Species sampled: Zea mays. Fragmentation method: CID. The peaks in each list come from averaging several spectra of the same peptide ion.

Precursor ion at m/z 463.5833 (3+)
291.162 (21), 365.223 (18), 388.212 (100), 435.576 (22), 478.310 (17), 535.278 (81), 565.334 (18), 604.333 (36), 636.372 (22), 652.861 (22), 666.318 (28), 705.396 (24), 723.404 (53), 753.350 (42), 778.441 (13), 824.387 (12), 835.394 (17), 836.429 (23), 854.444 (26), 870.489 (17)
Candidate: KHVISASMFPSGK
Reliability: 0.99
Monoisotopic mass: 1387.7282 Da
Intensity explained: 79%
Cleavages seen: 8 of 12
Annotated peaks: {"388.212": "y4", "535.278": "y5", "723.404": "b7", "753.350": "y7", "666.318": "y6", "854.444": "b8", "705.396": "b7-H2O", "836.429": "b8-H2O", "636.372": "b6", "291.162": "y3", "365.223": "b3", "565.334": "b5", "478.310": "b4", "824.387": "y8"}